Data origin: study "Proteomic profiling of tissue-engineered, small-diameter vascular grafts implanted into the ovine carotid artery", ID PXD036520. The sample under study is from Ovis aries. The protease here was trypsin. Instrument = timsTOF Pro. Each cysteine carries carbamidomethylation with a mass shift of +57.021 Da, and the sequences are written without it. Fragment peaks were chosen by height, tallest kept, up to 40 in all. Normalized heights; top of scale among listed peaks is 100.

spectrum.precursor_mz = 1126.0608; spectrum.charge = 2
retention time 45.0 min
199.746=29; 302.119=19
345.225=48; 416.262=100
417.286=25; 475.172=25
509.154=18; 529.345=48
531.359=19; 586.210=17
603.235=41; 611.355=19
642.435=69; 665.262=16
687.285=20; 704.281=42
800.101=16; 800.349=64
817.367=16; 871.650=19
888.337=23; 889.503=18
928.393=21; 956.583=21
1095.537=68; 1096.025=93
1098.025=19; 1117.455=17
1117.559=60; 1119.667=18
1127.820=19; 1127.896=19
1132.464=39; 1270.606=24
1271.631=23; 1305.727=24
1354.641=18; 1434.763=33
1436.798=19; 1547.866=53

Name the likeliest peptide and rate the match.
STNGDQTIEGEYNTVLLAIGR (prob. 99%)

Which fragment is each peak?
  345.225 y3+
  416.262 y4+
  475.172 b5+
  529.345 y5+
  586.210 b6-NH3+
  603.235 b6+
  642.435 y6+
  704.281 b7+
  800.349 b8-NH3+
  817.367 b8+
  928.393 b9-H2O+
  956.583 y9+
  1117.559 prec-NH3++
  1119.667 y10+
  1132.464 b11+
  1305.727 y12+
  1434.763 y13+
  1547.866 y14+

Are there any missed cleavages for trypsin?
No, none.

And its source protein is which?
Thioredoxin reductase 1, cytoplasmic (JEQ12_014746, A0A836D836), residues 690 to 710 (shared; other genes: 1).